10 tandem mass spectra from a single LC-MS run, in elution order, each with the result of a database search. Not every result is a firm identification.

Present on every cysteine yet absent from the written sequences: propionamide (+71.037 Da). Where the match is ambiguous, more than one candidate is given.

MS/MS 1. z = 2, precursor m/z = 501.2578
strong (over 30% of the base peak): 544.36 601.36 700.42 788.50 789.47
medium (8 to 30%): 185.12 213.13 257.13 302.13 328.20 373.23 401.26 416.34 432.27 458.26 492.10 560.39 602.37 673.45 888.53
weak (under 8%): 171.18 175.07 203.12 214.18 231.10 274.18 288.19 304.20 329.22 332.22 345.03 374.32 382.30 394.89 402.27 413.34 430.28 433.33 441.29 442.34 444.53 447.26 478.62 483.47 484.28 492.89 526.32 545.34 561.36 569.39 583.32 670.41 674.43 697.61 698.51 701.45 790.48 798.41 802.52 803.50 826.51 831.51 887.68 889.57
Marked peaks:
332.22,y4
447.26,y5
544.36,y6
601.36,y7
700.42,y8
831.51,y9
416.34,y9^2+
888.53,y10
171.18,b2
302.13,b3
401.26,b4
458.26,b5
670.41,b7
798.41,b9
257.13,y3-18
583.32,y7-18
274.18,a3
373.23,a4
492.10,parent-18^2+
402.27,b4 isotope
545.34,y6 isotope
602.37,y7 isotope
701.45,y8 isotope
889.57,y10 isotope
Putative IDs:
- IGMVGPN(+0.98)GAGK, very strong
Elemental formula: C42H72N12O14S; Precursor mass error: -0.1 ppm; Explained intensity: 58%; Neutral mass: 1000.501 Da; Order taken from the database: G8-A9, G10-K11

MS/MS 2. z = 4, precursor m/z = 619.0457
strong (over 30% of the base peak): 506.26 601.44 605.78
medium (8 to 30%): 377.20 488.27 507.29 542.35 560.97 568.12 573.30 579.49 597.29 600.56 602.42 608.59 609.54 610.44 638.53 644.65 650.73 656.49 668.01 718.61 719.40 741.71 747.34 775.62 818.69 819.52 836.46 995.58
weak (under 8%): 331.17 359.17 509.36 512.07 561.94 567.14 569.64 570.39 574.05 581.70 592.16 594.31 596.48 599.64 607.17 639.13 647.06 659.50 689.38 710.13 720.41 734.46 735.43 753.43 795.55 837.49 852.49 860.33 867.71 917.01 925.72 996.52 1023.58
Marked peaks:
377.20,y3
506.26,y4
719.40,y6
668.01,y12^2+
718.61,y13^2+
775.62,y14^2+
836.46,b8
560.97,b11-18^2+
747.34,b15-18^2+
488.27,b5-17 or y4-18
507.29,y4 isotope
720.41,y6 isotope
837.49,b8 isotope
Putative IDs:
- NTTTSAFLSNTTANSNQNVETTR isolated at M+1, strong
Elemental formula: C99H162N32O42; Explained intensity: 26%; Neutral mass: 2472.154 Da (M+1 peak); Order taken from the database: N1-L8, T12-Q17, N18-V19, T21-R23

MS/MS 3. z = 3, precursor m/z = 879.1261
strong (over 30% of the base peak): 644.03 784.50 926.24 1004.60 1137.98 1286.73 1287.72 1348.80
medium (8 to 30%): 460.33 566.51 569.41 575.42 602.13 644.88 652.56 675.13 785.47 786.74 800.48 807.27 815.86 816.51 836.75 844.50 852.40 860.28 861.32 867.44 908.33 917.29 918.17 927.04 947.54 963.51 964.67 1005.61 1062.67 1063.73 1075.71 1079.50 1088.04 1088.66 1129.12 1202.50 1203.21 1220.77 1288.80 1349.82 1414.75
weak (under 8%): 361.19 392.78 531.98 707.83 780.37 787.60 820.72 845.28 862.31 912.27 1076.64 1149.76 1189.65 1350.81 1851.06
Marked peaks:
361.19,y3
460.33,y4
784.50,y7
392.78,y7^2+
947.54,y8
1004.60,y9
1075.71,y10
1189.65,y11
1286.73,y12
644.03,y12^2+
1414.75,y13
707.83,y13^2+
836.75,y16^2+
569.41,b5
800.48,b8
963.51,b9
1062.67,b10
531.98,b10^2+
1149.76,b11
575.42,b11^2+
1220.77,b12
1348.80,b13
675.13,b13^2+
780.37,b15^2+
815.86,b16^2+
844.50,b17^2+
1851.06,b18
926.24,b18^2+
1088.04,b21^2+
1137.98,b22^2+
1202.50,b23^2+
602.13,b12-18^2+
917.29,b18-18^2+
785.47,y7 isotope
964.67,b9 isotope
1005.61,y9 isotope
1063.73,b10 isotope
1076.64,y10 isotope
1287.72,y12 isotope
1349.82,b13 isotope
Putative IDs:
- RLVSLSSGYVSAQPNAGYPQVVEGR isolated at M+1, very strong
Elemental formula: C115H184N34O37; Explained intensity: 80%; Neutral mass: 2634.356 Da (M+1 peak); Order taken from the database: R1-L5, S6-G8, P19-V21, G24-R25

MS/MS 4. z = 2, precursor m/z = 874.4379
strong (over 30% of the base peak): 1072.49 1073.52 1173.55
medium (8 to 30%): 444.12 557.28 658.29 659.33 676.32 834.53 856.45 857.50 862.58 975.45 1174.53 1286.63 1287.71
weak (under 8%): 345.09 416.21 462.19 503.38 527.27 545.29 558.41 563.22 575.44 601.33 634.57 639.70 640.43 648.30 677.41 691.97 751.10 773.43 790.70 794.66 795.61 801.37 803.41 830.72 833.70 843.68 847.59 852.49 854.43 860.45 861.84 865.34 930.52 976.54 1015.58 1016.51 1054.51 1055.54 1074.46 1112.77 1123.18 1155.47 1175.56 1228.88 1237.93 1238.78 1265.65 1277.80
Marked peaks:
503.38,y4
803.41,y7
975.45,y9
1072.49,y10
1173.55,y11
1286.63,y12
462.19,b5
575.44,b6
676.32,b7
773.43,b8
1054.51,y10-18
1055.54,y10-17
1155.47,y11-18
345.09,b4-18
444.12,b5-18
557.28,b6-18
658.29,b7-18
648.30,a7
558.41,b6-18 isotope
659.33,b7-18 isotope
677.41,b7 isotope
976.54,y9 isotope
1073.52,y10 isotope
1174.53,y11 isotope
1287.71,y12 isotope
Putative IDs:
- GGFTVITPN(+0.98)GGENWVAK, strong
Elemental formula: C79H118N20O25; Precursor mass error: +2.0 ppm; Explained intensity: 68%; Neutral mass: 1746.861 Da; Order taken from the database: G1-V5, N9-G10, G11-N13, W14-K17

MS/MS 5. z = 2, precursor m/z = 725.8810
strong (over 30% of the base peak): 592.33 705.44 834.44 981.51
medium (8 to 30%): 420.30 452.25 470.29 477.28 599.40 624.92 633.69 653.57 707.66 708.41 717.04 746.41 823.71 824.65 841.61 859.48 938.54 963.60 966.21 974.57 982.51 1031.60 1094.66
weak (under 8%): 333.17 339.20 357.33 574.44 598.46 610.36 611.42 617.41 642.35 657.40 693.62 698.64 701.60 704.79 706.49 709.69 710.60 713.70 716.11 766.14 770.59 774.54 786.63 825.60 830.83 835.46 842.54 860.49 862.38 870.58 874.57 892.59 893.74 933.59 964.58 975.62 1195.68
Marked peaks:
333.17,y3
420.30,y4
477.28,y5
592.33,y6
705.44,y7
834.44,y8
981.51,y9
1094.66,y10
1195.68,y11
598.46,y11^2+
357.33,b4
470.29,b5
617.41,b6
746.41,b7
859.48,b8
974.57,b9
1031.60,b10
624.92,y12-18^2+
339.20,b4-18
452.25,b5-18
599.40,b6-18
841.61,b8-18
717.04,parent-18^2+
706.49,y7 isotope
835.46,y8 isotope
842.54,b8-18 isotope
860.49,b8 isotope
975.62,b9 isotope
982.51,y9 isotope
Putative IDs:
- ALATIFELN(+0.98)GSASR, very strong
Elemental formula: C63H103N17O22; Precursor mass error: +0.7 ppm; Explained intensity: 68%; Neutral mass: 1449.747 Da; Order taken from the database: A1-A3, A12-R14

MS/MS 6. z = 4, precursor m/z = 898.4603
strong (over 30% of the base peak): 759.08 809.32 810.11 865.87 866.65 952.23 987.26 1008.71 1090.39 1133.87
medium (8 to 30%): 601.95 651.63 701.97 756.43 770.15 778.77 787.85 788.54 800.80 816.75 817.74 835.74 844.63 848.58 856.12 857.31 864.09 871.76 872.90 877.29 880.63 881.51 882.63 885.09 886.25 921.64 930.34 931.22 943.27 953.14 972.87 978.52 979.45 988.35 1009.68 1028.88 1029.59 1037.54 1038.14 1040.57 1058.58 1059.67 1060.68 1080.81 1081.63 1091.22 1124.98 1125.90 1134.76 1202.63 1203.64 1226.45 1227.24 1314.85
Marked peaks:
1202.63,y11
759.08,y14^2+
809.32,y15^2+
865.87,y16^2+
952.23,y18^2+
1008.71,y19^2+
1090.39,y20^2+
1133.87,y21^2+
1226.45,y24^2+
1040.57,b9
787.85,b15^2+
844.63,b16^2+
987.26,b19^2+
1037.54,b20^2+
1203.64,y11 isotope
Putative IDs:
- LRNEGVLEEVGGASYLTALTNTVPTAANVSHYSR isolated at M+1, strong
Elemental formula: C155H249N45O53; Explained intensity: 46%; Neutral mass: 3589.812 Da (M+1 peak); Order taken from the database: L1-E9, G11-A13, T17-A18, N21-V23, P24-R34

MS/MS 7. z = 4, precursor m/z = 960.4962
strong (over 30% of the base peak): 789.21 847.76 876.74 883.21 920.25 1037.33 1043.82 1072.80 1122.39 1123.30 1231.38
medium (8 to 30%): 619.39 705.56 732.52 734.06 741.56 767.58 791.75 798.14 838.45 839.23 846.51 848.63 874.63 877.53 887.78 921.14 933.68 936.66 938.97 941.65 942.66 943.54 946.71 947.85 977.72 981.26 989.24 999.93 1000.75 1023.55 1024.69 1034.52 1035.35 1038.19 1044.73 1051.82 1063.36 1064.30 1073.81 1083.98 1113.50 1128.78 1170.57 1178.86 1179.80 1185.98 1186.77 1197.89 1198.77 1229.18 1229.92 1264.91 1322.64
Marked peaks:
705.56,y12^2+
734.06,y13^2+
876.74,y16^2+
920.25,y17^2+
1037.33,y19^2+
1072.80,y20^2+
1178.86,y22^2+
1229.18,y23^2+
1264.91,y24^2+
741.56,b15^2+
798.14,b16^2+
883.21,b18^2+
999.93,b20^2+
1043.82,b21^2+
1128.78,b23^2+
1231.38,b36^3+
846.51,b8-18
847.76,b17^2+ or y15^2+
1122.39,y21^2+ or b33^3+
Putative IDs:
- LVARDPDPASATDATLVAYASGLDGAQHCLVVDNIVK isolated at M+2, strong
- LVARDPDPASATDATLVAYASGLDGAQHCLVVDN(+0.98)IVK isolated at M+1, very weak
Elemental formula: C166H270N46O56S; Explained intensity: 53%; Neutral mass: 3837.956 Da (M+2 peak); Order taken from the database: L1-D13, Y19-A20, G22-L23, A26-V36

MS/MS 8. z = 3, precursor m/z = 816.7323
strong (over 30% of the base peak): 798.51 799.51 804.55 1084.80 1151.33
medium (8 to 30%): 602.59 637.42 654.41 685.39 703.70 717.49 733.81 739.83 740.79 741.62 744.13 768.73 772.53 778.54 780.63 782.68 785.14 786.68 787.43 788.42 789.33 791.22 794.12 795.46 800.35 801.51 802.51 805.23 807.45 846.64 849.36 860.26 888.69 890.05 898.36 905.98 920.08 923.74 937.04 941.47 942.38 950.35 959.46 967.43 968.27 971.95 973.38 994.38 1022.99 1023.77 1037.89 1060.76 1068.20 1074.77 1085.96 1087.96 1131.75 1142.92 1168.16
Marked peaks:
602.59,y6
717.49,y7
846.64,y8
959.46,y9
1074.77,y10
795.46,y15^2+
801.51,b14^2+
923.74,b16^2+
1151.33,b21^2+
Putative IDs:
- LYETGFFSDISLDLEDVEGGLK isolated at M+1, moderate
Neutral mass: 2447.175 Da (M+1 peak)

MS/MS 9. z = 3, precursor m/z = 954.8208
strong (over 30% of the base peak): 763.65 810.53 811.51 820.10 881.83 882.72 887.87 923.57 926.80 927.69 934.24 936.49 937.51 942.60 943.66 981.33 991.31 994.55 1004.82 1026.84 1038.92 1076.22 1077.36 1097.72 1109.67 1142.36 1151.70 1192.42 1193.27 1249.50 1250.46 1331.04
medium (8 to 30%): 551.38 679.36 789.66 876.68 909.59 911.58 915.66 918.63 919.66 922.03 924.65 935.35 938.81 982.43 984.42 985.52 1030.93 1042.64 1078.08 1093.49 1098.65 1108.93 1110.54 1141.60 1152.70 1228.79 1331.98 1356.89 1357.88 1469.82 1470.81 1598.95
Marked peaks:
1250.46,y11
763.65,y14^2+
820.10,y15^2+
876.68,y16^2+
926.80,y17^2+
991.31,y18^2+
1026.84,y19^2+
1077.36,y20^2+
1141.60,y21^2+
1192.42,y22^2+
1249.50,y23^2+
1331.04,y24^2+
887.87,y24^3+
810.53,b7
1093.49,b10-17
Putative IDs:
- VTYN(+0.98)TETAQTIISGMGQLHLEIAVDR isolated at M+1, moderate
- VTYNTETAQ(+0.98)TIISGMGQLHLEIAVDR isolated at M+1, very weak
- VTYNTETAQTIISGMGQLHLEIAVDR isolated at M+2, very weak
Neutral mass: 2861.441 Da (M+1 peak)

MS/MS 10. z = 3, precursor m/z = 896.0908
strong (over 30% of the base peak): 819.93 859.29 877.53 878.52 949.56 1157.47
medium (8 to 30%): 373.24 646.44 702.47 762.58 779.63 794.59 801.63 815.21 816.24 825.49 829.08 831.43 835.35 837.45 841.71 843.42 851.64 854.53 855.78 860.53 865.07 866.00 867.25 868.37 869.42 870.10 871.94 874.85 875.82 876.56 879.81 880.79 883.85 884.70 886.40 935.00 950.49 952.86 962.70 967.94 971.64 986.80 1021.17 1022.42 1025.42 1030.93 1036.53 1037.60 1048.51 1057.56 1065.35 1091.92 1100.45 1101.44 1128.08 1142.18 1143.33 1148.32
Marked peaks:
646.44,y5
949.56,y8
869.42,b17^2+
971.64,b19^2+
1021.17,b20^2+
1142.18,b22^2+
819.93,y14^2+ or b16^2+
1048.51,b11 or y9
950.49,y8 isotope
Putative IDs:
- TGSFSFGGGYSSIDQFVGFVEIEQK, weak
Neutral mass: 2685.251 Da

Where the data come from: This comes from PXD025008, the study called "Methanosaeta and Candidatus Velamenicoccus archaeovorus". Sample conditions: run type: fraction series; organism: Methanosaeta and Candidatus Velamenicoccus archaeovorus (enrichment culture); material: cells; medium: methanogenic medium with limonene as carbon source; extract: 10 000 S pellet (10kS cells); fraction: gel slice 04. The sample was digested using trypsin. MS instrument: LTQ Orbitrap Velos | fragmentation: CID. Expect fragment mass errors of up to 0.5 m/z.